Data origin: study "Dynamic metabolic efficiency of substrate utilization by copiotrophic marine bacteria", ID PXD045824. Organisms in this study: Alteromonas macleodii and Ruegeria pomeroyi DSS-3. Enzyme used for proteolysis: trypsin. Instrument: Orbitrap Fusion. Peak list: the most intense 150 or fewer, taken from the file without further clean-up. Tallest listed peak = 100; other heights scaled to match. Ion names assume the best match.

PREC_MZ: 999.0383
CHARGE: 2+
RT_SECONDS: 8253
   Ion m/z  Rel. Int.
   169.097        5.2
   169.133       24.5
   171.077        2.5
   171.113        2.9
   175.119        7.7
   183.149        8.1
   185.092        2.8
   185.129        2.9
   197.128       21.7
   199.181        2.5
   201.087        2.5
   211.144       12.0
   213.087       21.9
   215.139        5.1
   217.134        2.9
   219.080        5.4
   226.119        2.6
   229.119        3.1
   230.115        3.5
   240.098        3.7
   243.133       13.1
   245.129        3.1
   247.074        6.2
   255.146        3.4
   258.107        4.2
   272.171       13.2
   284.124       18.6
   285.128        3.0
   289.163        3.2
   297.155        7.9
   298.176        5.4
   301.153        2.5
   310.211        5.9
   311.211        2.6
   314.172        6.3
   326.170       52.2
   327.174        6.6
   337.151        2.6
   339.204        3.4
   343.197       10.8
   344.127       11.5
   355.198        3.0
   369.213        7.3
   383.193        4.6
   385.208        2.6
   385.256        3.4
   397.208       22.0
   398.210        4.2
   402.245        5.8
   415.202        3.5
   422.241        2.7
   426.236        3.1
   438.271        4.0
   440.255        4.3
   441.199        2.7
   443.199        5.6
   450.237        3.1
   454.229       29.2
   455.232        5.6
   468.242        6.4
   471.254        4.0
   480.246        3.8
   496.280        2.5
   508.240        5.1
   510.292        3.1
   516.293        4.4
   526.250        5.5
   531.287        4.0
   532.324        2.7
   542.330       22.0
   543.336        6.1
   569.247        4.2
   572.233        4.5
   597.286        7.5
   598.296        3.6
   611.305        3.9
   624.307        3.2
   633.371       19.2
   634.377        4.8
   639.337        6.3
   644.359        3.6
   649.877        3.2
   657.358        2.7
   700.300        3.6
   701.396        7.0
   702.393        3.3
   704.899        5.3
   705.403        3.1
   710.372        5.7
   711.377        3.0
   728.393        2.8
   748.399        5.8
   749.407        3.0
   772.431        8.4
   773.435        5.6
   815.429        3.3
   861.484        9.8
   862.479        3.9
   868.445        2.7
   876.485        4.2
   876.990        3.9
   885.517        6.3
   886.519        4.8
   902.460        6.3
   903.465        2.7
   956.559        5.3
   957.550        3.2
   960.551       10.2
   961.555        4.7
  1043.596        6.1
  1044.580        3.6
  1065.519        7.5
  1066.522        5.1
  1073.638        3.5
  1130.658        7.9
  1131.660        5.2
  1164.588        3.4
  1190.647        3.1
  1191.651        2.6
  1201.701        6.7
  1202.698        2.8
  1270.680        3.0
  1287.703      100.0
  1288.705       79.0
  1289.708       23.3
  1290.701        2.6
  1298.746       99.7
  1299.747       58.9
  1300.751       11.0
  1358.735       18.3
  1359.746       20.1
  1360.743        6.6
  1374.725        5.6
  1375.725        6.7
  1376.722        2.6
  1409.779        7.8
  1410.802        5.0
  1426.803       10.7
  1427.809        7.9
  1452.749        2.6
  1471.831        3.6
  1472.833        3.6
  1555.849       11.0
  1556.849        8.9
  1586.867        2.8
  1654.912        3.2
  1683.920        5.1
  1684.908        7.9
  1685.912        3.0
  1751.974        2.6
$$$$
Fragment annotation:
* 175.119 = y1 +R
* 289.163 = y3 +GG
* 402.245 = y4 +L
* 531.287 = y5 +E
* 701.396 = y7 +GL
* 772.431 = y8 +A
* 885.517 = y9 +L
* 956.559 = y10 +A
* 1043.596 = y11 +S
* 1190.647 = y12 +F
* 1287.703 = y13 +P
* 644.359 = y13++
* 1358.735 = y14 +A
* 1471.831 = y15 +L
* 1586.867 = y16 +D
* 1683.920 = y17 +P
* 243.133 = b2 +IE
* 314.172 = b3 +A
* 526.250 = b5 +PD
* 639.337 = b6 +L
* 710.372 = b7 +A
* 1270.680 = y13-NH3
* 508.240 = b5-H2O
* 215.139 = a2
* 284.124 = internal APD
* 326.170 = internal PDL
* 343.197 = internal SALA
* 397.208 = internal APDL
* 285.128 = internal APD 13C
* 327.174 = internal PDL 13C
* 398.210 = internal APDL 13C
* 711.377 = b7 13C
* 773.435 = y8 13C
* 886.519 = y9 13C
* 1191.651 = y12 13C
* 1288.705 = y13 13C
* 1289.708 = y13 13C2
* 1290.701 = y13 13C3
* 1359.746 = y14 13C
* 1360.743 = y14 13C2
* 1472.833 = y15 13C
Potential peptides:
- IEAPDLAPFSALAGLELGGR - 99%
Modifications: none; Monoisotopic mass: 1996.0629 Da; Explained intensity: 39%; Bonds covered: 16 of 19; Neutral mass: 1996.062 Da; Order not fixed by the main ion series: I1-E2, G14-L15
Apparently also in the isolation window: DMPVEQPAGLVLDTFLPR (2+), giving b2 247.074, y2 272.171, b3 344.127, y3 385.256, b4 443.199, y4 532.324, y5 633.371, b6 700.300, y6 748.399, y7 861.484, y8 960.551, y9 1073.638, y10 1130.658, y11 1201.701, y12 1298.746, y13 1426.803, y14 1555.849, y15 1654.912, y16 1751.974